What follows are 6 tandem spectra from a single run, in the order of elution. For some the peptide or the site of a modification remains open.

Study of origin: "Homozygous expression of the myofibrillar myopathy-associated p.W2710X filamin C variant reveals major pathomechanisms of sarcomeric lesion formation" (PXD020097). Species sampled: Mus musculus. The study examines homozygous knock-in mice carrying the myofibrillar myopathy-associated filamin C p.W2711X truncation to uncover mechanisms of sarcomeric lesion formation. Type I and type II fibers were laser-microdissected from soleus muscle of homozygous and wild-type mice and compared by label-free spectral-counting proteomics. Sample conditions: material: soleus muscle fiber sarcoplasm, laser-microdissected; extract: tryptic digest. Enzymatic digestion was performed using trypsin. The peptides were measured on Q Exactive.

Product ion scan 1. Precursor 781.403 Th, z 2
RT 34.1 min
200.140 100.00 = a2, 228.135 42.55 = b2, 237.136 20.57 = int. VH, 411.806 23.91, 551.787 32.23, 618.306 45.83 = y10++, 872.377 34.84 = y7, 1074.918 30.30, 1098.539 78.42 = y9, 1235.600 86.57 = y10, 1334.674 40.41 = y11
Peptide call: NLVHIITH[Carbamidomethyl]GEEKD
Assignment confidence: unlikely
Other candidates: NLVHIITHGEEK[Carbamidomethyl]D - unlikely
The fragments leave the site open.

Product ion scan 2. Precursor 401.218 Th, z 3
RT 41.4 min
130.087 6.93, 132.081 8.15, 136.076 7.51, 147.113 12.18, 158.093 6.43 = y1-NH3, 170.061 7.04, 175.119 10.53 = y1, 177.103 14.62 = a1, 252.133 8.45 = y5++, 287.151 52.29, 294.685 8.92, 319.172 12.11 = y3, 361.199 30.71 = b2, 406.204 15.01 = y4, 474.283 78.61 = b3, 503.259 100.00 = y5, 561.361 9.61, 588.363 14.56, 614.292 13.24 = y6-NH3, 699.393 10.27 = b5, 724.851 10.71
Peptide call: [Carbamidomethyl]-FRLPQPSSGR
Assignment confidence: likely
Other candidates: -

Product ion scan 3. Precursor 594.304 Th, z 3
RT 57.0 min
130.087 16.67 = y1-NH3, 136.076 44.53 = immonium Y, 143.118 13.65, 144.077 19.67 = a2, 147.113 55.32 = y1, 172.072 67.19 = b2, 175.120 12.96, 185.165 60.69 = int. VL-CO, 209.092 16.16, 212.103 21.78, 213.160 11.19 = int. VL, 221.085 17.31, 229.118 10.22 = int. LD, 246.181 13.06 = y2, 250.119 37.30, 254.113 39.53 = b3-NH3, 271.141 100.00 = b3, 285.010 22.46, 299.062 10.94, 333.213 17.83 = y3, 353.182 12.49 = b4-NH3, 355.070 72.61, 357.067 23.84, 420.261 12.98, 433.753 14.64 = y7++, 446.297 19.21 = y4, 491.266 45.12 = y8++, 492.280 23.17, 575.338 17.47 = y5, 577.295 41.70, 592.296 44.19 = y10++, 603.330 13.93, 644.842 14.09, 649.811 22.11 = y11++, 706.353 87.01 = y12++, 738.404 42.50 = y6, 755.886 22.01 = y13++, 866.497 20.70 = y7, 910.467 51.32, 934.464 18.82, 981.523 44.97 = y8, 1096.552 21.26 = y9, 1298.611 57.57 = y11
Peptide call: NGVVLDSN[Deamidated]DKYEISVK
Assignment confidence: confident
Other candidates: -
Calculated monoisotopic mass: 1779.8891 Da
Order not fixed by the main ion series: N1-G2

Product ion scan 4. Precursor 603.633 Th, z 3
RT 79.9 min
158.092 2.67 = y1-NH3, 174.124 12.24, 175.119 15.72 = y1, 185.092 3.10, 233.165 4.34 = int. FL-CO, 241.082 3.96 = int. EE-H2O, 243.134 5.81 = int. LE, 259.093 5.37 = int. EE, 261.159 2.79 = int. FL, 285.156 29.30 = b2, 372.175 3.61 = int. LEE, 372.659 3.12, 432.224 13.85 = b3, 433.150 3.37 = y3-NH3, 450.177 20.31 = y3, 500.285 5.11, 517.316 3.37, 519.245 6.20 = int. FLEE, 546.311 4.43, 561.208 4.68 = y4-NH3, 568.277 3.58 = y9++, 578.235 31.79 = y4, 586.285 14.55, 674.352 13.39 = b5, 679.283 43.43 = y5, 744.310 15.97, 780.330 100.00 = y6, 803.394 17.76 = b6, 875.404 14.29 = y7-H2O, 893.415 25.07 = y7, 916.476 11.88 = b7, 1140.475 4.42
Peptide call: K[Formyl]QFLEELLTTQC[Carbamidomethyl]DR
Assignment confidence: likely
Other candidates: [Formyl]-KQFLEELLTTQC[Carbamidomethyl]DR - unlikely
The fragments leave the site open.

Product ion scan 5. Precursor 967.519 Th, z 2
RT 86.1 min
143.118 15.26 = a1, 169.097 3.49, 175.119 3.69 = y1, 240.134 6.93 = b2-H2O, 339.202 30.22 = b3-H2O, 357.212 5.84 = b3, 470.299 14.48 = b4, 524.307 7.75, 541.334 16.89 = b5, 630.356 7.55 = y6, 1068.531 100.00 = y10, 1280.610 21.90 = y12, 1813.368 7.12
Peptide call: [Carbamidomethyl]-LSVLALPDPPEDAEVVGR
Assignment confidence: possible
Other candidates: -

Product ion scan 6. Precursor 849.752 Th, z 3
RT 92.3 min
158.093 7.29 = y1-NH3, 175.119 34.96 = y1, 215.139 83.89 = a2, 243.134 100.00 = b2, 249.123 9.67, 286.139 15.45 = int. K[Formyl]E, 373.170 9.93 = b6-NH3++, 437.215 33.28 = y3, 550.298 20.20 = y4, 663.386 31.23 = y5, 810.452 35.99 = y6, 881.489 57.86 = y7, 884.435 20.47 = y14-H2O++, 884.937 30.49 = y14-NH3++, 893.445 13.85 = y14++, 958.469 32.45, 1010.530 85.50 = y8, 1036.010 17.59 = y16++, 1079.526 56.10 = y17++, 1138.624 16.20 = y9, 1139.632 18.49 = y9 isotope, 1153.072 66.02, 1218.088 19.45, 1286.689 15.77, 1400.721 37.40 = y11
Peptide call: IEFSK[Formyl]EQQEDFKEAFLLFDR
Assignment confidence: probable
Other candidates: -
Calculated monoisotopic mass: 2546.2329 Da
Order not fixed by the main ion series: I1-E2, K5-E6, Q7-E9, D10-F11, F18-D19